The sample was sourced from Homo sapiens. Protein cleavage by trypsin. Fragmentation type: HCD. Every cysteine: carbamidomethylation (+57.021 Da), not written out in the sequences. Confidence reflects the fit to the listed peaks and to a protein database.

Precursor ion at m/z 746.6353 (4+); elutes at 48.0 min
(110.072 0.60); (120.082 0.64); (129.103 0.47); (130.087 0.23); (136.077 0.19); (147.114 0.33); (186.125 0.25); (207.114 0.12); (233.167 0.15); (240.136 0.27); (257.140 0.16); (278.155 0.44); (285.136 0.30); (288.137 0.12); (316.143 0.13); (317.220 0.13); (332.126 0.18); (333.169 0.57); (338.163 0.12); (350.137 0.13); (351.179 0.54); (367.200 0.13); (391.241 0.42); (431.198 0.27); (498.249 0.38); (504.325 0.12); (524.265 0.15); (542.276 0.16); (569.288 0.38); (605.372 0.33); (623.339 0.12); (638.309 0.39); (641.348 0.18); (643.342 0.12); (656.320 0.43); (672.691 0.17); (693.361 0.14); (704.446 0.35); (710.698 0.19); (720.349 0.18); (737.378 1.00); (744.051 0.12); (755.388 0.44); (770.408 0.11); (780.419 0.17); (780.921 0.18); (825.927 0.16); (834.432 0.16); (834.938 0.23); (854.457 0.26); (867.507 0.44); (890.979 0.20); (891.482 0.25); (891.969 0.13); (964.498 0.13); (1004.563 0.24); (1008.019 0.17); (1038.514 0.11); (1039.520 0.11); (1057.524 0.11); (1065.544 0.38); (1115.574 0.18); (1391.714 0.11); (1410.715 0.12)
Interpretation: NVHFASVVN(+0.98)SFIEKENYHYVTILMK
Estimated confidence: 0.99
Other contenders: none close
Error: +5.7 ppm | Explained intensity: 79% | Backbone bonds with an ion: 21 of 24 | Source protein: Nucleotide triphosphate diphosphatase NUDT15 (NUDT15, Q9NV35) | Residues: 74-98 | Measured neutral mass: 2982.512 Da | Order not fixed by the main ion series: N1-V2, E13-K14, N16-Y17
Peak annotations:
(110.072 0.60) [H immonium]; (120.082 0.64) [F immonium]; (129.103 0.47) [y1-H2O]; (130.087 0.23) [y1-NH3]; (136.077 0.19) [Y immonium]; (147.114 0.33) [y1]; (186.125 0.25) [a2]; (207.114 0.12) [unknown]; (233.167 0.15) [unknown]; (240.136 0.27) [unknown]; (257.140 0.16) [internal HF-CO]; (278.155 0.44) [y2]; (285.136 0.30) [internal HF]; (288.137 0.12) [unknown]; (316.143 0.13) [unknown]; (317.220 0.13) [unknown]; (332.126 0.18) [internal N(+0.98)SF-H2O]; (333.169 0.57) [b3-H2O]; (338.163 0.12) [unknown]; (350.137 0.13) [internal N(+0.98)SF]; (351.179 0.54) [b3]; (367.200 0.13) [unknown]; (391.241 0.42) [y3]; (431.198 0.27) [unknown]; (498.249 0.38) [b4]; (504.325 0.12) [y4]; (524.265 0.15) [unknown]; (542.276 0.16) [unknown]; (569.288 0.38) [b5]; (605.372 0.33) [y5]; (623.339 0.12) [unknown]; (638.309 0.39) [b6-H2O]; (641.348 0.18) [y10++]; (643.342 0.12) [y15+++]; (656.320 0.43) [b6]; (672.691 0.17) [unknown]; (693.361 0.14) [y23++++]; (704.446 0.35) [y6]; (710.698 0.19) [y17+++]; (720.349 0.18) [unknown]; (737.378 1.00) [b7-H2O]; (744.051 0.12) [unknown]; (755.388 0.44) [b7]; (770.408 0.11) [unknown]; (780.419 0.17) [unknown]; (780.921 0.18) [unknown]; (825.927 0.16) [y13-NH3++]; (834.432 0.16) [y13++]; (834.938 0.23) [y13++ 13C]; (854.457 0.26) [b8]; (867.507 0.44) [y7]; (890.979 0.20) [y14++]; (891.482 0.25) [y14++ 13C]; (891.969 0.13) [unknown]; (964.498 0.13) [y15++]; (1004.563 0.24) [y8]; (1008.019 0.17) [y16++]; (1038.514 0.11) [b10-H2O]; (1039.520 0.11) [b10-H2O 13C]; (1057.524 0.11) [unknown]; (1065.544 0.38) [y17++]; (1115.574 0.18) [unknown]; (1391.714 0.11) [unknown]; (1410.715 0.12) [y11]